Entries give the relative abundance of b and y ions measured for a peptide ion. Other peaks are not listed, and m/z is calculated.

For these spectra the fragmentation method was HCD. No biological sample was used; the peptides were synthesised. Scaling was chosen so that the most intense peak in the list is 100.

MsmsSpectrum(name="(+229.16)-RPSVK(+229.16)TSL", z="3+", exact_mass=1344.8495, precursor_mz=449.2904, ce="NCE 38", moz=[132.102,193.639,219.134,285.682,320.182,335.216,386.271,480.800,483.324,513.845,564.369,570.356,607.885,669.424,677.440,776.508,863.540,960.593], h=[64,74,100,22,14,11,96,22,11,18,30,4,5,33,47,12,7,30], annotation=["y1","b1++","y2","b3++","y3","b4++","b1","y7++","b2","b5++","b6++","b3","b7++","b4","y4","y5","y6","y7"])

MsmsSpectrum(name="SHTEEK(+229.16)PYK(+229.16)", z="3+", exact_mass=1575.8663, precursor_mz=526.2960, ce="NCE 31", moz=[225.098,318.700,326.146,376.276,455.188,471.248,497.328,539.339,561.850,584.231,601.306,626.371,636.392,676.895], h=[57,1,8,9,2,28,8,1,14,2,1,29,35,100], annotation=["b2","y3++","b3","y1","b4","b6++","y4++","y2","y5++","b5","b8++","y6++","y3","y7++"])

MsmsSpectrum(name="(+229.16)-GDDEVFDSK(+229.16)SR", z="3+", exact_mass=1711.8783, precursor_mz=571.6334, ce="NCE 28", moz=[175.119,353.724,402.219,411.238,484.772,517.246,534.306,598.827,646.288,656.341,726.375,745.357,769.891,892.425,1007.452], h=[6,100,7,3,3,22,30,35,16,11,6,8,8,1,19], annotation=["y1","y4++","b2","y5++","y6++","b3","y7++","y8++","b4","y9++","b9++","b5","b10++","b6","b7"])

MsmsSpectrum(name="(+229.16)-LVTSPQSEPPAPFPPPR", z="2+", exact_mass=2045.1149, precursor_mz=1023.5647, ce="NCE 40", moz=[175.119,272.172,343.254,369.224,442.323,466.277,488.274,543.370,613.346,630.402,710.398,781.436,855.514,878.488,942.546,975.541,1071.588,1104.584,1168.641,1191.616,1319.674,1336.731,1416.727,1503.759,1604.807,1703.875], h=[10,4,81,7,40,41,2,30,3,26,13,3,6,7,6,100,17,3,2,7,3,2,23,9,12,7], annotation=["y1","y2","b1","y3","b2","y4","y9++","b3","y5","b4","y6","y7","b6","y8","b7","y9","b8","y10","b9","y11","y12","b11","y13","y14","y15","y16"])

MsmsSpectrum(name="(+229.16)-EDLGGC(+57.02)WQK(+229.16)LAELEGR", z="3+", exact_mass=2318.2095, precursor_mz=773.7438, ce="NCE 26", moz=[232.140,474.240,923.482,1044.545], h=[75,50,100,75], annotation=["y2","b2","b12++","b14++"])

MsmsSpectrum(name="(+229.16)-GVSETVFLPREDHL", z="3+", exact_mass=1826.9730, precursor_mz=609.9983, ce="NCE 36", moz=[132.102,269.161,287.192,383.696,384.188,386.260,440.238,473.292,513.230,513.772,563.306,602.335,658.382,669.331,703.382,722.904,766.384,771.402,780.417,802.451,848.946,879.468,949.519,1026.537,1062.603,1125.605,1226.653], h=[10,19,7,15,10,27,5,28,3,7,2,81,4,3,100,4,82,5,88,56,9,21,19,36,5,4,2], annotation=["y1","y2","b1","y6++","y3","b2","y7++","b3","y4","y8++","y9++","b4","b10++","y5","b5","b11++","y6","y13++","b12++","b6","b13++","y7","b7","y8","b8","y9","y10"])

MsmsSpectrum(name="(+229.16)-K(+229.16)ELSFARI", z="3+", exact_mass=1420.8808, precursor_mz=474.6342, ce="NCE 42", moz=[132.102,288.203,294.218,358.739,359.240,415.281,458.797,506.309,532.331,567.850,587.428,593.341,706.425,716.471,835.467,916.587], h=[6,5,14,52,25,33,100,6,46,32,2,29,11,2,7,3], annotation=["y1","y2","b1++","b2++","y3","b3++","b4++","y4","b5++","b6++","b1","y5","y6","b2","y7","b4"])

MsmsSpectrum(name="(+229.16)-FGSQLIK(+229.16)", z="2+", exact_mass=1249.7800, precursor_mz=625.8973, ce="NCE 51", moz=[376.276,377.239,434.260,489.360,521.292,602.444,649.351,762.435], h=[84,63,61,33,92,14,100,22], annotation=["y1","b1","b2","y2","b3","y3","b4","b5"])

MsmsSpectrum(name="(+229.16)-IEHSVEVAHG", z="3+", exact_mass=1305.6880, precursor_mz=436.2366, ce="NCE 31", moz=[213.098,284.135,305.182,343.254,348.698,383.204,398.232,418.206,462.753,472.297,512.287,547.806,609.356,611.315,696.388,698.347,795.456,924.499], h=[51,20,63,12,54,10,14,2,88,100,23,11,16,14,5,15,1,3], annotation=["y2","y3","b3++","b1","b4++","y4","b5++","y8++","b6++","b2","b7++","b8++","b3","y6","b4","y7","b5","b6"])